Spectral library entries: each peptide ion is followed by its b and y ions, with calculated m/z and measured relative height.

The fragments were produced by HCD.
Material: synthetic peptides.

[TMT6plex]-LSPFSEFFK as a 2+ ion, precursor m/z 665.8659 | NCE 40
147.113 63 y1
294.181 64 y2
343.254 37 b1
430.286 73 b2
441.250 18 y3
527.339 2 b3
570.292 2 y4
657.324 4 y5
674.407 37 b4
761.440 36 b5
890.482 100 b6
901.445 3 y7
988.477 2 y8
1037.551 26 b7
1184.619 2 b8

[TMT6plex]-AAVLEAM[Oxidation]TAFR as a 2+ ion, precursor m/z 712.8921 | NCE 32
175.119 72 y1
301.207 92 b1
322.187 10 y2
372.244 100 b2
393.224 42 y3
471.313 93 b3
494.272 20 y4
584.397 59 b4
641.308 2 y5
784.477 56 b6
841.387 13 y7
931.512 11 b7
954.471 24 y8
1032.560 10 b8
1053.540 15 y9
1103.597 9 b9
1124.577 23 y10
1250.665 8 b10

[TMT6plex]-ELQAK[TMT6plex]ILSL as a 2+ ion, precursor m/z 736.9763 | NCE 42
132.102 2 y1
219.134 6 y2
332.218 4 y3
359.213 100 b1
445.302 2 y4
472.297 38 b2
501.331 9 y7 2+
514.829 92 b5 2+
557.873 12 y8 2+
571.371 38 b6 2+
600.355 43 b3
627.913 16 b7 2+
671.393 26 b4
802.560 7 y5
1001.656 6 y7
1028.651 2 b5
1114.740 5 y8

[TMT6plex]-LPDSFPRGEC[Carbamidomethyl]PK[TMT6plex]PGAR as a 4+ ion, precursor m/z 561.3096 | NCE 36
175.119 27 y1
303.178 1 y3
343.254 25 b1
400.230 7 y4
427.774 4 y6 2+
485.268 3 y11 3+
507.789 6 y7 2+
521.798 3 b7 2+
550.309 3 b8 2+
555.334 60 b3
563.302 100 y13 3+
600.821 10 y9 2+
614.830 3 b9 2+
615.003 17 b12 3+
633.995 25 y15 3+
642.366 15 b4
666.361 7 b14 3+
690.040 6 b15 3+
694.845 5 b10 2+
727.398 3 y11 2+
789.434 7 b5
844.449 3 y13 2+
950.488 8 y15 2+

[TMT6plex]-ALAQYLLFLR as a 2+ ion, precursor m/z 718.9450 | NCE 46
175.119 63 y1
288.203 9 y2
301.207 60 b1
414.291 40 b2
435.271 8 y3
485.328 48 b3
548.355 6 y4
613.387 100 b4
661.440 4 y5
776.450 51 b5
824.503 4 y6
889.534 16 b6
952.561 2 y7
1002.619 2 b7
1023.599 4 y8
1136.683 3 y9